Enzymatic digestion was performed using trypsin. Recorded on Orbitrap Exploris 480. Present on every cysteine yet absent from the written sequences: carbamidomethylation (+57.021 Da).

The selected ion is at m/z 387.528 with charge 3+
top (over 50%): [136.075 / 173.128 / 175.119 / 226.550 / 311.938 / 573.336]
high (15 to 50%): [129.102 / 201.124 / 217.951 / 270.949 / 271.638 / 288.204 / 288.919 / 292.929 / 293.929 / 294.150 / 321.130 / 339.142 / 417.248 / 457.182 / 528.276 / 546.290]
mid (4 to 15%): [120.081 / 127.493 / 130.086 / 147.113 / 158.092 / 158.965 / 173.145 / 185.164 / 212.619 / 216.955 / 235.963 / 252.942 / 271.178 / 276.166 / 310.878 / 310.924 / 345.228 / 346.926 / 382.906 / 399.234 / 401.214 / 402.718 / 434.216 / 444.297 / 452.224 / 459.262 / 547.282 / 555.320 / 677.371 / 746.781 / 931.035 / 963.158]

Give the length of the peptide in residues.
A total of 10 residues.

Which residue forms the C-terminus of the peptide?
Arginine, written R.

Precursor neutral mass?
M = (m/z − 1.00728) × 3 = 1159.562 Da.

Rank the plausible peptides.
GGHSIYEEIR
Confidence: confident, 99%

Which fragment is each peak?
136.075 immonium Y; 158.092 y1-NH3+; 175.119 y1+; 271.178 y2-NH3+; 288.204 y2+; 321.130 b4-H2O+; 339.142 b4+; 399.234 y3-H2O+; 402.718 y6-H2O++; 417.248 y3+; 434.216 b5-H2O+; 452.224 b5+; 528.276 y4-H2O+; 546.290 y4+

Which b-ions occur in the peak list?
b4 and b5.

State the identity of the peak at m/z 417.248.
The ion y3+ gives the peak at m/z 417.248; it corresponds to the last 3 residues (EIR), charge 1+.